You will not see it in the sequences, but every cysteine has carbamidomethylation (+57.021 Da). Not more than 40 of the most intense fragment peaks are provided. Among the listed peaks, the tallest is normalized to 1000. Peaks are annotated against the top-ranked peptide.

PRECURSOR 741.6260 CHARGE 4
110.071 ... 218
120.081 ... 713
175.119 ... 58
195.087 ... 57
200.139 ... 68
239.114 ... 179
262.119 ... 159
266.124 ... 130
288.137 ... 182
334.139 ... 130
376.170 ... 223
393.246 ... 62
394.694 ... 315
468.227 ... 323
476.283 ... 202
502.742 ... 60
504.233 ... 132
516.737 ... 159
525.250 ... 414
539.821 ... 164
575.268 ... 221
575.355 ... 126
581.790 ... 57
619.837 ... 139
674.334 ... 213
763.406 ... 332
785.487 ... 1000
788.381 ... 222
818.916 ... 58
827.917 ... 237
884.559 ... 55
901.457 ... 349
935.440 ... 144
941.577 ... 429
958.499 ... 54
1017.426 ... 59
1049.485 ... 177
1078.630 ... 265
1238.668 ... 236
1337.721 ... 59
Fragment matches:
175.119  y1
476.283  y4
575.355  y5
785.487  y7
393.246  y7++
884.559  y8
941.577  y9
1078.630  y10
539.821  y10++
1238.668  y11
619.837  y11++
1337.721  y12
763.406  y14++
827.917  y15++
901.457  y16++
239.114  b2
376.170  b3
504.233  b4
575.268  b5
288.137  b5++
674.334  b6
788.381  b7
394.694  b7++
935.440  b8
468.227  b8++
1049.485  b9
525.250  b9++
581.790  b10++
818.916  y15-H2O++
516.737  b9-NH3++
195.087  internal HG
262.119  internal NF
266.124  internal HQ
334.139  internal FEG
110.071  H immonium
120.081  F immonium
Interpretation: THHQAVNFNIFEGMVCHGVPLVTISR [99%]
Mods: only the fixed ones
Formula: C131H203N39O36S2
Monoisotopic mass: 2962.4694 Da
Matched intensity: 97%
Bond coverage: 20 of 25
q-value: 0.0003
Taxon: Homo sapiens
Precursor neutral mass: 2962.475 Da
Stretches of unproven order: T1-H2, G13-M14, P20-L21, T23-S25

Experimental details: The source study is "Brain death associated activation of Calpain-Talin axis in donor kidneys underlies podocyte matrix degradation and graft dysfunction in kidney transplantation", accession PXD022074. Sample origin: Homo sapiens. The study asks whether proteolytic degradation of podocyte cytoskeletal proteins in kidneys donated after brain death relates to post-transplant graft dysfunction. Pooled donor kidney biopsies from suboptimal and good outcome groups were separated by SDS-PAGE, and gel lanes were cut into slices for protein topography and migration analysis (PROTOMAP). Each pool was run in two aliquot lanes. Sample conditions: run type: fraction series; material: kidney cortex biopsy, pooled; fraction: gel slice 12. Digestion protease: trypsin. The mass spectrometer was Q Exactive HF.